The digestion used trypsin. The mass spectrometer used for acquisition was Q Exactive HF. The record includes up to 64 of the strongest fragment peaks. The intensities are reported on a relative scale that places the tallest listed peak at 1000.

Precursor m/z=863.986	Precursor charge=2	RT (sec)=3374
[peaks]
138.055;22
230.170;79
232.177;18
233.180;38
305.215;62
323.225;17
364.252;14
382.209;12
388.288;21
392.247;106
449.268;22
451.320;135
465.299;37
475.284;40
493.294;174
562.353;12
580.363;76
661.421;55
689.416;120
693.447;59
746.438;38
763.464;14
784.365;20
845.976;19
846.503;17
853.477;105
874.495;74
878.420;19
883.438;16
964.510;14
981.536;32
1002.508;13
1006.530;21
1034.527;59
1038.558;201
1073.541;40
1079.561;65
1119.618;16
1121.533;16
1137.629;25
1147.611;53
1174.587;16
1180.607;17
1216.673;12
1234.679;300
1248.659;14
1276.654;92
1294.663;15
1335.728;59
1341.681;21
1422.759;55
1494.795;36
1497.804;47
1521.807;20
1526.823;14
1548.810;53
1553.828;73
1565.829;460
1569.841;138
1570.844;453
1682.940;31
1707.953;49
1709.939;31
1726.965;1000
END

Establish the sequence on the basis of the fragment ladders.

The precursor ion at m/z 863.986 carries charge 2+, so its neutral mass is 1725.957 Da.

From the C-terminus, the y series, with water plus one proton (19.018) as its origin:
y1 451.320: +432.302 = K(+304.21)
y2 580.363: +129.043 = E
y3 693.447: +113.084 = L/I
y4 853.477: +160.030 = C(+57.02)
y5 981.536: +128.059 = Q
y6 1038.558: +57.022 = G
y7 1137.629: +99.071 = V
y8 1234.679: +97.050 = P
y9 1335.728: +101.049 = T
From the final y ion to the full peptide (MH+): 391.24 = S with the terminal +304.21

b ions in order from the N-terminus, measured from a proton (1.007):
b1 392.247: +391.240 = S with the terminal +304.21
b2 493.294: +101.047 = T
b4 689.416: +196.122 = maybe P + V; order not shown
b5 746.438: +57.022 = G
b6 874.495: +128.057 = Q
b7 1034.527: +160.032 = C(+57.02)
b8 1147.611: +113.084 = L/I
b9 1276.654: +129.043 = E
From the end of the b ladder to the whole peptide (MH+, less water): 432.30 = K(+304.21)

With a calculated mass of 1725.958 Da, [+304.2071]-STPVGQC[+57.0215]LEK[+304.2071] is the matched peptide. Caveat: nothing in these steps tells L from I.

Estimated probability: 0.99
Fragment matches: whole tag 305.215, a1 364.252, internal PVGQ 382.209, b1 392.247, y1 451.320, a2 465.299, b2-H2O 475.284, b2 493.294, a3 562.353, y2 580.363, a4 661.421, b4 689.416, y3 693.447, b5 746.438, a6 846.503, y4 853.477, b6 874.495, y5-NH3 964.510, y5 981.536, a7 1006.530, b7 1034.527, y6 1038.558, y7-H2O 1119.618, y7 1137.629, b8 1147.611, y8-H2O 1216.673, y8 1234.679, a9 1248.659, b9 1276.654, y9 1335.728, precursor 1726.965